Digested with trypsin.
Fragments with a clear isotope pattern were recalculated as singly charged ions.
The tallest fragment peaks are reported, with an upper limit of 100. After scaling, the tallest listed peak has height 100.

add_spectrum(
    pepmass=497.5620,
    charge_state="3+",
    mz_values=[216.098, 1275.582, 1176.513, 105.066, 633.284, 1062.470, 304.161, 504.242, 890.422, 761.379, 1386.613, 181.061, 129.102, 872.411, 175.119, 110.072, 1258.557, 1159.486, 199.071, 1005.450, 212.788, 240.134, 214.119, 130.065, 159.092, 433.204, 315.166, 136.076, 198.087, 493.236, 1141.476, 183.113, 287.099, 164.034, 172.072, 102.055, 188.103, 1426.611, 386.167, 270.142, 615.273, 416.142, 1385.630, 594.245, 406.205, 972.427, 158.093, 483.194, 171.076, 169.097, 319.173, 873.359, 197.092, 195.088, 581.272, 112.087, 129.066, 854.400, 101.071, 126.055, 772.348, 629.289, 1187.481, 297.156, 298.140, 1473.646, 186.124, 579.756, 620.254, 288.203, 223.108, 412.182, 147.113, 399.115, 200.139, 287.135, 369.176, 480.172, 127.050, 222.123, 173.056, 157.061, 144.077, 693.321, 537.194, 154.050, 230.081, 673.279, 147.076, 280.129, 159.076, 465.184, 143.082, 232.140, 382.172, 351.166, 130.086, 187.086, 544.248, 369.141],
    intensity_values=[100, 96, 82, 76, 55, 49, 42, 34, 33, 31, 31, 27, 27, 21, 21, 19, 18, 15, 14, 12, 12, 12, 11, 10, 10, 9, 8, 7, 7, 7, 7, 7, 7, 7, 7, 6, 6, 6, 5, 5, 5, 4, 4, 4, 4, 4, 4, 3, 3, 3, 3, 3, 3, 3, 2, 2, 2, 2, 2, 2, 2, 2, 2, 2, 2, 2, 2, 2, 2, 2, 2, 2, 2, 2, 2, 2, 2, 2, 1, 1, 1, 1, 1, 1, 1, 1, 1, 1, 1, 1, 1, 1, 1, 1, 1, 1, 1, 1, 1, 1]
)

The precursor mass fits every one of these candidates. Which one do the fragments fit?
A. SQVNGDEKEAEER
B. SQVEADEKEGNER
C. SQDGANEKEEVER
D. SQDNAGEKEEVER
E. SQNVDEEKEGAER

Choice A (SQVNGDEKEAEER). Matching the b and y ions to the spectrum gives 13 for A, 6 for B, 4 for C, 4 for D and 8 for E.

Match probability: 99%
Fragment ions: imm(Q) 101.071; imm(E) 102.055; imm(R-NH3) 112.087; int NG-CO 144.077; y1-NH3 158.093; int NG 172.072; int GD 173.056; y1 175.119; int VN-CO 186.124; a2 188.103; b2-H2O 198.087; b2-NH3 199.071; int VN 214.119; b2 216.098; int NGD 287.099; y2-NH3 287.135; b3-H2O 297.156; b3-NH3 298.140; y2 304.161; b3 315.166; int VNGD 386.167; b4-NH3 412.182; int NGDE 416.142; y3 433.204; y4 504.242; y10-H2O 2+ 579.756; y5-H2O 615.273; y11-H2O 2+ 629.289; y5 633.284; y12-H2O 2+ 693.321; y6 761.379; y7-H2O 872.411; y7 890.422; y8 1005.450; y9 1062.470; y10-NH3 1159.486; y10 1176.513; y11-NH3 1258.557; y11 1275.582; y12-H2O 1385.630; y12-NH3 1386.613